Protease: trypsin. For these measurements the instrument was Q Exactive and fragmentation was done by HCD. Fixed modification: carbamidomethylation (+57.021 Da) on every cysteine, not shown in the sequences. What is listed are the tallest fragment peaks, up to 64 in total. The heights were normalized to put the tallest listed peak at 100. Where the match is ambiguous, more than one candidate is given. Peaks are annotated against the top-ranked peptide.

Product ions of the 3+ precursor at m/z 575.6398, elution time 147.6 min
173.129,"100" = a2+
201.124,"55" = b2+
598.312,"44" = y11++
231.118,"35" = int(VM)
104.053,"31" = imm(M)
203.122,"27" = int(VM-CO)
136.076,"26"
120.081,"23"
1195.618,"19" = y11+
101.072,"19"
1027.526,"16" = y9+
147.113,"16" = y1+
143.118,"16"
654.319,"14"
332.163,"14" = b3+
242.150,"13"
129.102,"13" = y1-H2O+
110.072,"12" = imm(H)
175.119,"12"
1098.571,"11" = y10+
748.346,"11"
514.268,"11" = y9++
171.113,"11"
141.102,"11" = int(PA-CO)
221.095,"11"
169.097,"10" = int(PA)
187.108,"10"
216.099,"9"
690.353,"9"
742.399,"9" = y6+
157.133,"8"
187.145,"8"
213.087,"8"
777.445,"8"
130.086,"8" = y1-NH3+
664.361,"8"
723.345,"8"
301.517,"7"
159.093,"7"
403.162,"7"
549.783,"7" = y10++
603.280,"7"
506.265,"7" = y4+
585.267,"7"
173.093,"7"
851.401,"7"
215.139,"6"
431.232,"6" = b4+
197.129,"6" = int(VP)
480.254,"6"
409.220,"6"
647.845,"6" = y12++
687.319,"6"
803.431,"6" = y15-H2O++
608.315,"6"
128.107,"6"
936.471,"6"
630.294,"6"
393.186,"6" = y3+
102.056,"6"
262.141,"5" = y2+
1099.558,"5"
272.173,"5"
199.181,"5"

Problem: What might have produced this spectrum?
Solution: TVMVVPADGIHVIMDK (prob. 99%)
Likely co-fragmented peptide: GIALPDFYQDQAYAR (3+, m/z 576.62): 171.11 is b2+, 175.12 is y1+, 242.15 is b3+, 409.22 is y3+, 480.25 is y4+, 608.32 is y5+, 723.35 is y6+, 851.40 is y7+